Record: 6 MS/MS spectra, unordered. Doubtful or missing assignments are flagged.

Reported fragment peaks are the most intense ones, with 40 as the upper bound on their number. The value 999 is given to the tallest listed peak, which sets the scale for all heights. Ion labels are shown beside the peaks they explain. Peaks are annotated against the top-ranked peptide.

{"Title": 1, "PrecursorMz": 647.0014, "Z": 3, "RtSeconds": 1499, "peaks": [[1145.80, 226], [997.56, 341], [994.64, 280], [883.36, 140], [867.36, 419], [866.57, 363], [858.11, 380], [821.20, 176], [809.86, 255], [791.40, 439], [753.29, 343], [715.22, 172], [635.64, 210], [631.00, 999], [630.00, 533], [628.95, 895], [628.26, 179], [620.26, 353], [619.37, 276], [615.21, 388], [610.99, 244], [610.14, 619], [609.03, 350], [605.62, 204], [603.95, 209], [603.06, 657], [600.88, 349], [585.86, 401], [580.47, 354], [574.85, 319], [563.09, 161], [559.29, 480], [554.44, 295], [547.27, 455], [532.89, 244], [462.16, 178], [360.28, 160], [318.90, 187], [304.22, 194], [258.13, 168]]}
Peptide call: none found

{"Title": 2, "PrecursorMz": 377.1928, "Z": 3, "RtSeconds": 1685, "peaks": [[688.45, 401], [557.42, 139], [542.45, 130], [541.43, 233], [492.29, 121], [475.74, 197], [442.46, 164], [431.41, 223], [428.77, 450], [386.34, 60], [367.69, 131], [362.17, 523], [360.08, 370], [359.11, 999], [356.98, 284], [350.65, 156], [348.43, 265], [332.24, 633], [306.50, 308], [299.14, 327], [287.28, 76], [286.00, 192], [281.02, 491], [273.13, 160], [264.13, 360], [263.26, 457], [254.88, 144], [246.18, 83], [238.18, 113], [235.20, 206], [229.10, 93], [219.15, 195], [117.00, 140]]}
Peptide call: no reliable match

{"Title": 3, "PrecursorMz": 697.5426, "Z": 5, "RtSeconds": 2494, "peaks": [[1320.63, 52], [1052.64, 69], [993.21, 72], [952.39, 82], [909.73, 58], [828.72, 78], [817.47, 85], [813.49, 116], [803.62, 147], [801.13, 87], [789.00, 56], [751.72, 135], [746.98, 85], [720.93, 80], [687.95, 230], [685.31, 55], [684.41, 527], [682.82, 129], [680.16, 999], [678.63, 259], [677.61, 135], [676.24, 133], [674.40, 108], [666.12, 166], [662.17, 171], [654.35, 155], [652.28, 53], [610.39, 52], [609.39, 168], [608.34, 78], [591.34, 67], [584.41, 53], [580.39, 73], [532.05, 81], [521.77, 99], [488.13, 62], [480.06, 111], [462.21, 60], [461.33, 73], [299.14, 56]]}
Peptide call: unidentified

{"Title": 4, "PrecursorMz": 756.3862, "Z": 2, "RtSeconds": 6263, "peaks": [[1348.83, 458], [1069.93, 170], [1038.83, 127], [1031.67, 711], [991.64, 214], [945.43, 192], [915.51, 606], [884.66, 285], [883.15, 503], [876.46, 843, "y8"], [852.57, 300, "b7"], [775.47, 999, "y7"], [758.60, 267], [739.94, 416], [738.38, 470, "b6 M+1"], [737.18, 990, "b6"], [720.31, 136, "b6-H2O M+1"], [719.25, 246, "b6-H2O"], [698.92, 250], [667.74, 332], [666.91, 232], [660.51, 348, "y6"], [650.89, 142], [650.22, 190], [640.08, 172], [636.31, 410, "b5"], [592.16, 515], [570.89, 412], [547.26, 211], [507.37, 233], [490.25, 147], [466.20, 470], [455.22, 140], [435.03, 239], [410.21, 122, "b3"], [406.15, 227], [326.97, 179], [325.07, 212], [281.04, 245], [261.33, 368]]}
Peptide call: FDM(ox)LLTDVSDIVK (60%)

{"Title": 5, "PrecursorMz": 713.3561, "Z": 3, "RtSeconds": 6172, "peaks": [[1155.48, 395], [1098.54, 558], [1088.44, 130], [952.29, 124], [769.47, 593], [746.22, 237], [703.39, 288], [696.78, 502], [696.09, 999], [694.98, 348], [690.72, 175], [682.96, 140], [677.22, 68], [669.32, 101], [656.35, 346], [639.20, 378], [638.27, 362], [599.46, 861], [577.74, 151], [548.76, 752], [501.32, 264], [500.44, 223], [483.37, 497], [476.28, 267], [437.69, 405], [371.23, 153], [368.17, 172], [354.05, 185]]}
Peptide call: not identified

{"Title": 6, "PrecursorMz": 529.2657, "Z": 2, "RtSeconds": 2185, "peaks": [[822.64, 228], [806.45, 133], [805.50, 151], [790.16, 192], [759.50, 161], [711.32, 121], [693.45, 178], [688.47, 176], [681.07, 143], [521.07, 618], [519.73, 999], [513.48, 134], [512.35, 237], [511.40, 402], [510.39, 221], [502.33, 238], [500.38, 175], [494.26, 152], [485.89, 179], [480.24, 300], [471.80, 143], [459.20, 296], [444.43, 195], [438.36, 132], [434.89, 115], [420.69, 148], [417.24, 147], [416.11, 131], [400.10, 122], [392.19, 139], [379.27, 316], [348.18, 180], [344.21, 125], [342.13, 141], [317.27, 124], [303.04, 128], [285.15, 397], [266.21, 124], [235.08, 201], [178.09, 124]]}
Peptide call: not identified

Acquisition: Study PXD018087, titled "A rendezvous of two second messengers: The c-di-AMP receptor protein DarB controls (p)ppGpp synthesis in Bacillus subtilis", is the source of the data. The sample was prepared from Bacillus subtilis subsp. subtilis str. 168. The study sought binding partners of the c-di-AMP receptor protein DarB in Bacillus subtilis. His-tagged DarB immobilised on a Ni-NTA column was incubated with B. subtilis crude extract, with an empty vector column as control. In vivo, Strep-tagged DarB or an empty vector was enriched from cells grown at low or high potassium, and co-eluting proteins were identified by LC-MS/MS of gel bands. Proteolysis: trypsin. The experiment used CID for fragmentation. Expect fragment mass errors of up to 0.5 m/z.